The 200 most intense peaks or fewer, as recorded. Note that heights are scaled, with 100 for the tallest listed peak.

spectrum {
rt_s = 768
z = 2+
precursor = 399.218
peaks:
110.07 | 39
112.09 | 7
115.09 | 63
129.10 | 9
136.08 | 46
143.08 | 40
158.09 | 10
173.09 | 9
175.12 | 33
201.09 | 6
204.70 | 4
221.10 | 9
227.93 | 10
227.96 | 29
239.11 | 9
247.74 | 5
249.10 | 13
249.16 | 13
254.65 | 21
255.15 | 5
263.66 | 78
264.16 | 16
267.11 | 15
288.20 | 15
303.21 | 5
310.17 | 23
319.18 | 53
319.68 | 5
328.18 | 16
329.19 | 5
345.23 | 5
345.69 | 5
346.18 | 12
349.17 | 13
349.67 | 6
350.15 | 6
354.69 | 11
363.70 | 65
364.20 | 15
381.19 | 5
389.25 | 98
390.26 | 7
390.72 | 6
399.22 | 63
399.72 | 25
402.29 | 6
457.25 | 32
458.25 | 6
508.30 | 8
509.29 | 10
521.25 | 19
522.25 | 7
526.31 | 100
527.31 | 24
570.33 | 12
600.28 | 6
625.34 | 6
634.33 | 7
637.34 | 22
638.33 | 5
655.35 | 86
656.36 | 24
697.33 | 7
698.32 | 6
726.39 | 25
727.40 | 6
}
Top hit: AAEHTLR 0.99
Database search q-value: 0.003; Precursor neutral mass: 796.421 Da; Cleavage: one end was not made by the enzyme
Assignments:
526.31 → y4
389.25 → y3
655.35 → y5
263.66 → y4^2+
363.70 → y6^2+
115.09 → a2
399.22 → precursor^2+
319.18 → y5-H2O^2+
143.08 → b2
110.07 → H immonium
175.12 → y1
399.72 → precursor^2+ 13C
726.39 → y6
527.31 → y4 13C
656.36 → y5 13C
637.34 → y5-H2O
254.65 → y4-H2O^2+
264.16 → y4^2+ 13C
328.18 → y5^2+
288.20 → y2
364.20 → y6^2+ 13C
267.11 → int. EH
249.10 → int. EH-H2O
354.69 → y6-H2O^2+
509.29 → y4-NH3
158.09 → y1-NH3
221.10 → int. HT-H2O
173.09 → int. AE-CO
239.11 → int. HT
508.30 → y4-H2O
112.09 → R-NH3 immonium
390.26 → y3 13C
201.09 → int. AE
319.68 → y5-H2O^2+ 13C
255.15 → y4-H2O^2+ 13C

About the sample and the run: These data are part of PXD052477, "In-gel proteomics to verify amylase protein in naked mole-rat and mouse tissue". The study's record names Mus musculus and Heterocephalus glaber. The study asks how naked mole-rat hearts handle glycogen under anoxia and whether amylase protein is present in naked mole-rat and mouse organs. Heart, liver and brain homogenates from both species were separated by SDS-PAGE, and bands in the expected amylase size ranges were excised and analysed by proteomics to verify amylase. The sample: extract: in-gel tryptic digest. Enzymatic digestion was performed using trypsin. These are HCD spectra acquired on Orbitrap Exploris 480.